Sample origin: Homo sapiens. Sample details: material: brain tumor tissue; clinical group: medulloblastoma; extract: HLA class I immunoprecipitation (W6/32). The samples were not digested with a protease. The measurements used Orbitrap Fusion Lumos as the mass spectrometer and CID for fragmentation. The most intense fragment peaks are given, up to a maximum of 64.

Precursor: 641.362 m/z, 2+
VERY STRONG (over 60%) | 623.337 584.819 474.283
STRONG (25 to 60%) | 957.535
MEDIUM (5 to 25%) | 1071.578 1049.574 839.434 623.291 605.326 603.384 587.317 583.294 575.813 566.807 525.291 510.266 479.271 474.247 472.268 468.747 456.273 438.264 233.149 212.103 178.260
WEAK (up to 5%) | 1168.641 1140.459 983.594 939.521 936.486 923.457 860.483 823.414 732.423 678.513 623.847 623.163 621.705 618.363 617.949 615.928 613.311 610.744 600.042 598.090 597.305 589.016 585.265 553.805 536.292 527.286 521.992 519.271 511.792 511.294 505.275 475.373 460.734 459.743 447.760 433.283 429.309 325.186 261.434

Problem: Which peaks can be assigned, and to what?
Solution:
233.149 y2+
325.186 b3+
459.743 b8-H2O++
468.747 b8++
479.271 y8++
525.291 b9++
527.286 y9-H2O++
536.292 y9++
566.807 b10-H2O++
575.813 b10++
584.819 y10++
603.384 y5+
732.423 y6+
860.483 y7+
936.486 b8+
939.521 y8-H2O+
957.535 y8+
1049.574 b9+
1071.578 y9+
1168.641 y10+

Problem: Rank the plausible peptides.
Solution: IPNPQERTLTL, probability 0.99

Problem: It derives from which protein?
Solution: Heat shock protein HSP 90-beta (HSP90AB1, P08238), residues 76 to 86.

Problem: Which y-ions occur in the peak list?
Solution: y2, y5, y6, y7, y8, y9 and y10.